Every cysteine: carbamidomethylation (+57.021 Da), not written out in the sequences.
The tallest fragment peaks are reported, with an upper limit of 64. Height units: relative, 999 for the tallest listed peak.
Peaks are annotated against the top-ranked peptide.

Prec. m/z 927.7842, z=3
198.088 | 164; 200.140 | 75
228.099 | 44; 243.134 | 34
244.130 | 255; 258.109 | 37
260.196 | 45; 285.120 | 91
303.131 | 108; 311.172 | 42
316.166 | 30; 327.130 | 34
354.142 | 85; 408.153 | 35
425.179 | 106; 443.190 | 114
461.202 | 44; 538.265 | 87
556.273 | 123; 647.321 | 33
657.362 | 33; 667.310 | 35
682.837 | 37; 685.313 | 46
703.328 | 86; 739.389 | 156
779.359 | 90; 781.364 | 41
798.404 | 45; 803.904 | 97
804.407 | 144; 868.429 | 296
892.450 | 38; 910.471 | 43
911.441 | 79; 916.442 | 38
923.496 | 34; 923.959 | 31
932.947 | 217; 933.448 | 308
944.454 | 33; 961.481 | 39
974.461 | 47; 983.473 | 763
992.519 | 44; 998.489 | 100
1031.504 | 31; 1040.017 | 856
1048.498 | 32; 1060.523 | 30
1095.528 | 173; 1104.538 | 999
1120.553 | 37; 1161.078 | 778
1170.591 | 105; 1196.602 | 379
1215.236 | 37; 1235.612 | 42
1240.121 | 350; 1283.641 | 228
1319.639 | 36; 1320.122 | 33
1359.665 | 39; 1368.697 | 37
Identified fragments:
992.519  y(8)+
647.321  y(11)++
682.837  y(12)++
739.389  y(13)++
803.904  y(14)++
868.429  y(15)++
932.947  y(16)++
983.473  y(17)++
1040.017  y(18)++
1104.538  y(19)++
1161.078  y(20)++
1196.602  y(21)++
1240.121  y(22)++
1283.641  y(23)++
303.131  b(4)+
461.202  b(6)+
703.328  b(8)+
804.407  y(6)-H2O+
923.959  y(16)-H2O++
974.461  y(17)-H2O++
1031.504  y(18)-NH3++
1095.528  y(19)-H2O++
198.088  b(3)-H2O+
285.120  b(4)-H2O+
443.190  b(6)-H2O+
556.273  b(7)-H2O+
685.313  b(8)-H2O+
798.404  b(9)-H2O+
243.134  int. LE
244.130  int. ATA
933.448  y(16)++ 13C
Likeliest peptide: GSASSALELTEEELATAEAVRSSWMR, probability 99%
Modified residues: none
Monoisotopic mass: 2780.3287 Da
Precursor error: +0.7 ppm
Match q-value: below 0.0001
Protein match: Cytosolic 10-formyltetrahydrofolate dehydrogenase (Aldh1l1, Q8R0Y6)
Position in protein: 308-333
Measured neutral mass: 2780.331 Da

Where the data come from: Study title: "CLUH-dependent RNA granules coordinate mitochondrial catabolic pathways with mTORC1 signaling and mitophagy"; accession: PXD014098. Taxon: Mus musculus. Recorded for this sample: material: primary hepatocytes; genotype: liver-specific Cluh knockout. Digestion protease: trypsin. For these measurements the instrument was Q Exactive and fragmentation was done by HCD.